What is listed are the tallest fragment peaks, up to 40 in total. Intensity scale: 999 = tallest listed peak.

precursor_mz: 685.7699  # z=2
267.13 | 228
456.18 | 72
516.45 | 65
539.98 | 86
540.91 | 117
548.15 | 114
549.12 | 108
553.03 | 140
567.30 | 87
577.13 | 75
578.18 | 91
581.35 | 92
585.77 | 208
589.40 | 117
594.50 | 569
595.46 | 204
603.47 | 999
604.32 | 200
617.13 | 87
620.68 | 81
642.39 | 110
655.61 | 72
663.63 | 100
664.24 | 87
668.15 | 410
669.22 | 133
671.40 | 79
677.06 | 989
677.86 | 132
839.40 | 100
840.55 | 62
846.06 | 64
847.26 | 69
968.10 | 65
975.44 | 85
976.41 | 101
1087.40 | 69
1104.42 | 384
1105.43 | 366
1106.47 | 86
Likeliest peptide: C(+57.02)TAFHDNEETF
Estimated confidence: 0.99
Modified residues: carbamidomethylation on C1; Precursor mass error: +0.6 ppm; Explained intensity: 39%; Bond coverage: 4 of 10; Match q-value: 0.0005; From protein: Albumin (ALB, P02768); Position in protein: 148-158; Protein's organism: Homo sapiens; Precursor neutral mass: 1369.525 Da; Cleavage: one end was not made by the enzyme; Stretches of unproven order: C1-H5, D6-E8
What each peak is:
267.13  y_2
617.13  b_5
975.44  b_8
1104.42  b_9
603.47  b_10^2
1087.40  b_9-NH3
677.06  prec-H2O^2

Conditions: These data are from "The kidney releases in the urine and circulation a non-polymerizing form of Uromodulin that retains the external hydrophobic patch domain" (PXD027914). Organism: Homo sapiens. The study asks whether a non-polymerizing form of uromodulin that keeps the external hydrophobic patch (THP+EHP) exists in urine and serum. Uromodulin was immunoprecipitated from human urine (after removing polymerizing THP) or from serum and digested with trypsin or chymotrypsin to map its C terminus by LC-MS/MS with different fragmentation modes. Sample details: method: Orbitrap Fusion Lumos, chymotrypsin digest, CID. Proteins were digested with chymotrypsin. The technique used to fragment the peptides was CID. Low-resolution MS/MS; allow 0.5 m/z on fragment masses.